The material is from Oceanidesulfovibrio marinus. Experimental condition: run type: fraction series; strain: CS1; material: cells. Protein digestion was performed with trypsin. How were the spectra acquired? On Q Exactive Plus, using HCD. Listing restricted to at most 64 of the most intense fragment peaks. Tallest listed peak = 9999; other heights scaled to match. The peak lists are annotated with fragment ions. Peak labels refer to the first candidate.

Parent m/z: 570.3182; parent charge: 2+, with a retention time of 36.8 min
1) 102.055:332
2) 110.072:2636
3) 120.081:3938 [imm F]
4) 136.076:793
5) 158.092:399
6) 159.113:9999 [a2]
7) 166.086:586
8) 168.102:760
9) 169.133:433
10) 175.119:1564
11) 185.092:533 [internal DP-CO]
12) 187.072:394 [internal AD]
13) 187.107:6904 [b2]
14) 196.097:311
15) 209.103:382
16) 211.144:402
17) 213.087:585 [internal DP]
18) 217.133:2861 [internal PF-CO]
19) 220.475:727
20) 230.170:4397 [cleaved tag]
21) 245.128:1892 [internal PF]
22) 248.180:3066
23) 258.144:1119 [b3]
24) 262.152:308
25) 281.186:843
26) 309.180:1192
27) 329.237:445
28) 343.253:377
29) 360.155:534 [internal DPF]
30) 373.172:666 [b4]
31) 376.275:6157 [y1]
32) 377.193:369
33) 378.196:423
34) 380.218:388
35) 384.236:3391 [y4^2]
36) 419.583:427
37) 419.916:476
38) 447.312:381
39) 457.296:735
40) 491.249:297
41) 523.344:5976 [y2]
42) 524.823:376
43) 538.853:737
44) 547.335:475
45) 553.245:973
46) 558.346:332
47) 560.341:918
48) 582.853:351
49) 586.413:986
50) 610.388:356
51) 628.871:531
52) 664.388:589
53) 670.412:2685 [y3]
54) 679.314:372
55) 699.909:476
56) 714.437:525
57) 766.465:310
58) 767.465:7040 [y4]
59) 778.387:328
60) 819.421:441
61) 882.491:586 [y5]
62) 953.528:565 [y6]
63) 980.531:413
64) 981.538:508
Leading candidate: SVADPFFK(+229.16) - 0.99
Theoretical neutral mass: 1138.6226 Da
Error: -0.6 ppm
Matched intensity: 67%
Bonds covered: 6 of 7
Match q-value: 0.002
Precursor neutral mass: 1138.622 Da
Residues whose order the peaks leave open: S1-V2